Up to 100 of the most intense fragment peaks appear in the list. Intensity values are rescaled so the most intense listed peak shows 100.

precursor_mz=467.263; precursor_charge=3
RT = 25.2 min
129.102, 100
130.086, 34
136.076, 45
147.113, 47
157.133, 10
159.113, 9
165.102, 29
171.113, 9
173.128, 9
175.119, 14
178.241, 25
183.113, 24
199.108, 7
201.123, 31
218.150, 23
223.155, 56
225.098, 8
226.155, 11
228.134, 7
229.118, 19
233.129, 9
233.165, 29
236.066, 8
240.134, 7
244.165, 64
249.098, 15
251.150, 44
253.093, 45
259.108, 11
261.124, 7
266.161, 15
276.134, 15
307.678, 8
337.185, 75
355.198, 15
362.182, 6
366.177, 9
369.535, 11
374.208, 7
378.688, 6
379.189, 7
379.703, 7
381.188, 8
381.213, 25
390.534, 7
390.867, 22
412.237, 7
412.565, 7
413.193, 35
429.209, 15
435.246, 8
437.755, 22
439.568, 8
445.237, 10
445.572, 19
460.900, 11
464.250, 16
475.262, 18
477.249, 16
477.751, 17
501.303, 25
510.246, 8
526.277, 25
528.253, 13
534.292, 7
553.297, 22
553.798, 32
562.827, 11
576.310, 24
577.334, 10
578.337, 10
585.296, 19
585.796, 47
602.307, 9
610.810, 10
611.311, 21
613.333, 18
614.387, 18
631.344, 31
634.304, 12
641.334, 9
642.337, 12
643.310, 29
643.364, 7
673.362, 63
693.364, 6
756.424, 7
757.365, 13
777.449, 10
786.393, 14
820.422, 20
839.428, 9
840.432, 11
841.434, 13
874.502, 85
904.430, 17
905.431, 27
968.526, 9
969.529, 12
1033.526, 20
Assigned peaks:
| m/z | ion |
|---|---|
| 129.102 | y1-H2O |
| 130.086 | y1-NH3 |
| 136.076 | imm(Y) |
| 147.113 | y1 |
| 226.155 | y2-H2O |
| 244.165 | y2 |
| 259.108 | b2-NH3 |
| 276.134 | b2 |
| 355.198 | y3-H2O |
| 374.208 | int IPY |
| 413.193 | b3 |
| 437.755 | y7 2+ |
| 501.303 | y4 |
| 526.277 | b4 |
| 534.292 | int YIKE |
| 562.827 | y9 2+ |
| 614.387 | y5 |
| 631.344 | int PYIKE |
| 777.449 | y6 |
| 786.393 | b6 |
| 874.502 | y7 |
Top candidate: FQHIPYIKEPK (0.99)
Monoisotopic mass: 1398.7660 Da | Intensity explained: 32% | Protein: Isoleucine--tRNA ligase, mitochondrial (IARS2, Q9NSE4) | Location: 846-856 | Specificity: one end was not made by the enzyme

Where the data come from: The material is from Homo sapiens. The sample: material: post mortem brain cortex. The digesting enzyme was trypsin. Measured on Orbitrap Fusion Lumos (HCD).